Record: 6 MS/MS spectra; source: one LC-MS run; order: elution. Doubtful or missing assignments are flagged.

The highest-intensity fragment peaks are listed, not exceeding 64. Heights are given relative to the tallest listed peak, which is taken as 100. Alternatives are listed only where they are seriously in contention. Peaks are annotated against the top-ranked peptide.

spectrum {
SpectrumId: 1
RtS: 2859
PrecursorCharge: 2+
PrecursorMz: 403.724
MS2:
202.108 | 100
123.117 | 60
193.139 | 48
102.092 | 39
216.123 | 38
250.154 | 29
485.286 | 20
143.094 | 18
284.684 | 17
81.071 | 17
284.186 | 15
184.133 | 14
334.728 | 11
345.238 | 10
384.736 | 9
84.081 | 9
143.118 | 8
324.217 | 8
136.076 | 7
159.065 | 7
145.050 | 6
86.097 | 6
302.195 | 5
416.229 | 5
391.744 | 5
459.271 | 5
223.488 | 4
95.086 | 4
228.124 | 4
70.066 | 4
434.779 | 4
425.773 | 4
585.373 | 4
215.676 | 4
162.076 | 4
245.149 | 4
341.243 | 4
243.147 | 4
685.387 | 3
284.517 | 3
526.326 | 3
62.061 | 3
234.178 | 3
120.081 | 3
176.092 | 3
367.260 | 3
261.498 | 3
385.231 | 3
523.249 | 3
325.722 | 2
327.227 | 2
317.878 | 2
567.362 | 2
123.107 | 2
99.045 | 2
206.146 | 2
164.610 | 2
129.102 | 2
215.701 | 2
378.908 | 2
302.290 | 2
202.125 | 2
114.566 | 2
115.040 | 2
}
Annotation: 523.249 [y4], 129.102 [y1-H2O], 143.118 [a2], 84.081 [Imm-K-NH3], 86.097 [Imm-L/I], 120.081 [Imm-F]
Top candidate: GIINFDK (possible, 60%)
Neutral mass: 805.433 Da

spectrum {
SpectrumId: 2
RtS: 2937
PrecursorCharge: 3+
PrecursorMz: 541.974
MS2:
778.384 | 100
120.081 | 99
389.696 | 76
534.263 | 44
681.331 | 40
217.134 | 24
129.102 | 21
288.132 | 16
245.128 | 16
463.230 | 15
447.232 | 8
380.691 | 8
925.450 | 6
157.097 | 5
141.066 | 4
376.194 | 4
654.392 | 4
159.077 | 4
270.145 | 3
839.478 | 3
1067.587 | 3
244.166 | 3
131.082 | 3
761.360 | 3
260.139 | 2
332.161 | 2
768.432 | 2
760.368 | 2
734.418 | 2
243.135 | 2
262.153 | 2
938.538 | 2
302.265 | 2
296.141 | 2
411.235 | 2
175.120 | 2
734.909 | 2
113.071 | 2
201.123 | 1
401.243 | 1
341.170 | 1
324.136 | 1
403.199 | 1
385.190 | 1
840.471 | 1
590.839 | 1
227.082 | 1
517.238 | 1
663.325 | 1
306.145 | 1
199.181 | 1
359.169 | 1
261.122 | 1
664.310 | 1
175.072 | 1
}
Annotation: 244.166 [y2 +PK], 654.392 [y6], 768.432 [y7 +N], 839.478 [y8 +A], 938.538 [y9 +V], 590.839 [y11(2+) +IE], 734.418 [y14(2+) +SSL], 157.097 [b2 +GV], 1067.587 [b11], 129.102 [a2]
Top candidate: GVSSLIEVANPNAKPK (probable, 90%)
Monoisotopic mass: 1622.8992 Da
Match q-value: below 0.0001
Neutral mass: 1622.900 Da
Likely also present: GTFPFSANSR [z=2] - 159.077 [b2], 175.120 [y1], 262.153 [y2], 306.145 [b3], 376.194 [y3], 403.199 [b4], 447.232 [y4], 534.263 [y5], 681.331 [y6], 778.384 [y7], 925.450 [y8]

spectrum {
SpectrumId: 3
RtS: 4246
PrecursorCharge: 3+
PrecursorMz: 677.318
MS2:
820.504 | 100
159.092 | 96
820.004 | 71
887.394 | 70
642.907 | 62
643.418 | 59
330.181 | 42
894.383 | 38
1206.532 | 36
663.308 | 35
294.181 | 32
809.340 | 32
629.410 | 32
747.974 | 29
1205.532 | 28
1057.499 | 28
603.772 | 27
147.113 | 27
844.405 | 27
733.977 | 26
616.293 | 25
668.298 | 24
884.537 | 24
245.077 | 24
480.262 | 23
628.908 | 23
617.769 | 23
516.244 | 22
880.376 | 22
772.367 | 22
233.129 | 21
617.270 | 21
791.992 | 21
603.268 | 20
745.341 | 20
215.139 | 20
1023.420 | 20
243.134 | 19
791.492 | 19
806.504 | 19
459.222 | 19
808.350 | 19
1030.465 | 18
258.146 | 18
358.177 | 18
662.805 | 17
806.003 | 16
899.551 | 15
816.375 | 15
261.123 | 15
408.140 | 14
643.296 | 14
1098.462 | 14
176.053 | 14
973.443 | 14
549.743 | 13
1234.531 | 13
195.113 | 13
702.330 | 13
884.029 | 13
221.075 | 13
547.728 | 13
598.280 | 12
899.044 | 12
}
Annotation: 147.113 [y1 +K], 294.181 [y2 +F], 480.262 [y3 +W], 772.367 [y5 +EY], 887.394 [y6 +D], 1057.499 [y8 +GL], 616.293 [b6], 844.405 [b8 +LD], 973.443 [b9 +E], 1030.465 [b10 +G], 598.280 [b6-H2O], 408.140 [internal DEY], 159.092 [Imm-W]
Top candidate: AAKETDLDEGLDEYWFK (confident, 99%)
Monoisotopic mass: 2028.9317 Da
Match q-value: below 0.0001
Neutral mass: 2028.932 Da

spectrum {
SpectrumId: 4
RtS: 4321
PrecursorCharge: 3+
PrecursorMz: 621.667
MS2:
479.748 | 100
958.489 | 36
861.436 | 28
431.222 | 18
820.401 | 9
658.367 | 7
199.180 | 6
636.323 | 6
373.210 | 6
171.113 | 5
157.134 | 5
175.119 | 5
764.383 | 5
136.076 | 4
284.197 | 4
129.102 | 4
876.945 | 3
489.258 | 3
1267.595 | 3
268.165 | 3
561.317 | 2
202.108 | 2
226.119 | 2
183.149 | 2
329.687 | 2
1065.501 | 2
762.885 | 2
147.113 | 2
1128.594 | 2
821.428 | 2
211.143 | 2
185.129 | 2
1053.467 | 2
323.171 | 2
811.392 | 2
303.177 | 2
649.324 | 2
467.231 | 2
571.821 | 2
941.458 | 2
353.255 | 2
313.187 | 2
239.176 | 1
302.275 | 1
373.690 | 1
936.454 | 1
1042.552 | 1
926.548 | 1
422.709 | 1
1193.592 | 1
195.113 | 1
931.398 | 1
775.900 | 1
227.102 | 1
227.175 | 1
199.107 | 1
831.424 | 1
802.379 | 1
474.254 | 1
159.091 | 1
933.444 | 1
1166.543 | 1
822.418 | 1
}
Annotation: 175.119 [y1 +R], 561.317 [y4 +TVW], 658.367 [y5 +P], 329.687 [y5(2+)], 821.428 [y6 +Y], 936.454 [y7 +D], 1065.501 [y8 +E], 1193.592 [y9 +K], 775.900 [y12(2+) +MLL], 185.129 [b2 +AL], 313.187 [b3 +Q], 1042.552 [b9], 831.424 [y13-NH3(2+)], 157.134 [a2], 136.076 [Imm-Y], 159.091 [Imm-W]
Top candidate: ALQMLLKEDYPTVWR (probable, 90%)
Monoisotopic mass: 1861.9760 Da
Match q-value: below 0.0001
Neutral mass: 1861.979 Da
Likely also present: LGLPPQFWQR [z=2] - 171.113 [b2], 284.197 [b3], 303.177 [y2], 489.258 [y3], 636.323 [y4], 764.383 [y5], 861.436 [y6], 958.489 [y7], 1128.594 [y9]

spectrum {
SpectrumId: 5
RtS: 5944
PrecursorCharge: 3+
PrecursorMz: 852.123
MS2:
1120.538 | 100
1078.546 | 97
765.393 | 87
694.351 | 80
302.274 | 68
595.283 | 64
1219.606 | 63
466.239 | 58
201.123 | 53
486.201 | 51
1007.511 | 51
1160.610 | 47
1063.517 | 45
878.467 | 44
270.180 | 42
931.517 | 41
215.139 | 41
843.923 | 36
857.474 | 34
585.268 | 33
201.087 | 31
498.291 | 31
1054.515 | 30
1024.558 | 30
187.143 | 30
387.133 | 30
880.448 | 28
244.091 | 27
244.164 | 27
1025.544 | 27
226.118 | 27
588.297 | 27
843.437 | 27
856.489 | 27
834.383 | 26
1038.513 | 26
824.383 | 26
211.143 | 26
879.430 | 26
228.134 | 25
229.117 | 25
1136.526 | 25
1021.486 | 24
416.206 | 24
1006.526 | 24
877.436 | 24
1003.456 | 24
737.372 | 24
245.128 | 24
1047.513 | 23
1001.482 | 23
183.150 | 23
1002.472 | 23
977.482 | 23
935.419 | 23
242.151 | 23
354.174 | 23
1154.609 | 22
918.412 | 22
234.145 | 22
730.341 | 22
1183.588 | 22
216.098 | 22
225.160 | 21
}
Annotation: 466.239 [y4], 595.283 [y5 +E], 694.351 [y6 +V], 765.393 [y7 +A], 878.467 [y8 +L], 1007.511 [y9 +E], 1078.546 [y10 +A], 270.180 [b3 +VAV], 498.291 [b5 +LD], 1024.558 [b11], 226.118 [internal PAG], 354.174 [internal PAGQ]
Top candidate: VAVLDPLGTASPAGQVAELAVEGSFR (probable, 90%)
Monoisotopic mass: 2553.3439 Da
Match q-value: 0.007
Neutral mass: 2553.347 Da

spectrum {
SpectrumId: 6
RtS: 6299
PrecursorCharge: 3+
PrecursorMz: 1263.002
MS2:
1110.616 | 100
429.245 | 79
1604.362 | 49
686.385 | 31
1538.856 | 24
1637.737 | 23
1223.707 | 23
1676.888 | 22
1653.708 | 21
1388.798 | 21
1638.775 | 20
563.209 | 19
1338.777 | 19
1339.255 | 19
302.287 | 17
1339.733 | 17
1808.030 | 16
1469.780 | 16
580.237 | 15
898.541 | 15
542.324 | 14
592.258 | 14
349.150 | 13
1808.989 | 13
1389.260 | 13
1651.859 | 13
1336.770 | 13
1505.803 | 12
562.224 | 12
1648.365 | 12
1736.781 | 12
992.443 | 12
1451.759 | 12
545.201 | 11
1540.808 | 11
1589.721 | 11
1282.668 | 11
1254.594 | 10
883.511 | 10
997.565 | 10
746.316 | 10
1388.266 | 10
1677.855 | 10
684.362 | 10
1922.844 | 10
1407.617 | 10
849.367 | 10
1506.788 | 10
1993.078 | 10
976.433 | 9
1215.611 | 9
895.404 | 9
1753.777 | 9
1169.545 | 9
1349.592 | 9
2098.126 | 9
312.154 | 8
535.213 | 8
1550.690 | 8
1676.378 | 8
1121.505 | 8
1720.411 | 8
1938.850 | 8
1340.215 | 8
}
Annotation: 429.245 [y4], 542.324 [y5 +L], 686.385 [y7 +GS], 898.541 [y9 +LV], 1110.616 [y11 +PD], 1223.707 [y12 +L], 1336.770 [y13 +I], 1538.856 [y15 +SD], 1808.030 [y18 +GVI], 1388.266 [y28(2+)], 1604.362 [y32(2+)], 1676.378 [y34(2+) +GS], 349.150 [b3 +YAN], 580.237 [b6 +SGS], 849.367 [b9 +PTA], 1282.668 [b26(2+)], 562.224 [b6-H2O], 563.209 [b6-NH3], 1676.888 [y34(2+) isotope]
Top candidate: YANSGSPTAYVNSAAQLVGKGVISDILPDLVGSLPQGK (probable, 90%)
Monoisotopic mass: 3785.9840 Da
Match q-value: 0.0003
Neutral mass: 3785.984 Da

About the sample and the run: Sample species: Ectocarpus siliculosus. Peptides were generated by digestion with trypsin. MS/MS on Q Exactive HF-X, fragmentation by HCD.